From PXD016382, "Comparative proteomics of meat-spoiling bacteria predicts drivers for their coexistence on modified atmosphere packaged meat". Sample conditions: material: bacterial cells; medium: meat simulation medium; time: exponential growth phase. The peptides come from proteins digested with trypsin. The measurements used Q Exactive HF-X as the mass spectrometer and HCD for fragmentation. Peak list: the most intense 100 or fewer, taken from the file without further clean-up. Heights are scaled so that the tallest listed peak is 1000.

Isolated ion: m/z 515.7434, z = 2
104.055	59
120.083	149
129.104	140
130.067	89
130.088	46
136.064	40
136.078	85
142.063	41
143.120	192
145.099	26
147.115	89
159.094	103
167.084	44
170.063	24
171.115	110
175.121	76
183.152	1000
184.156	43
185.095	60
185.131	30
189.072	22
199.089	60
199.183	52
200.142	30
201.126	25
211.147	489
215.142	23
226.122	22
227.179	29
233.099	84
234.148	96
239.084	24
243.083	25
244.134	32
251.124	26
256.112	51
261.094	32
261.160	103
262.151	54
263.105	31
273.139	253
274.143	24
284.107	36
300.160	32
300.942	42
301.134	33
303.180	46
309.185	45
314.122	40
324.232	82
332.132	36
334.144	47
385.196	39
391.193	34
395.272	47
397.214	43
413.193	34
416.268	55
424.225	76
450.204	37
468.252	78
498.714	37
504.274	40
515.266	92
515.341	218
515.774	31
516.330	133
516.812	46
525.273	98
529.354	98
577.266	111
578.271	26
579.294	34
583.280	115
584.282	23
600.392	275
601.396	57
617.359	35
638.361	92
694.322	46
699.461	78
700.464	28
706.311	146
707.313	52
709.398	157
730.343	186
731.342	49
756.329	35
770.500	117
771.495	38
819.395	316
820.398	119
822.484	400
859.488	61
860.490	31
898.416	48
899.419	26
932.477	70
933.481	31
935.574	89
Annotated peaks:
147.115: y1
234.148: y2
397.214: y3
468.252: y4
583.280: y5
301.134: b2
129.104: y1-H2O
130.088: y1-NH3
898.416: y7-H2O
450.204: y7-NH3 2+
284.107: b2-NH3
273.139: a2
120.083: imm(F)
136.078: imm(Y)
159.094: imm(W)
274.143: a2 M+1
584.282: y5 M+1
899.419: y7-H2O M+1
Interpretation: NWFDAYSK (prob. 0.99)
Theoretical neutral mass: 1029.4556 Da | Intensity explained: 17% | Backbone bonds with an ion: 6 of 7 | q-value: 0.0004 | Stretches of unproven order: N1-W2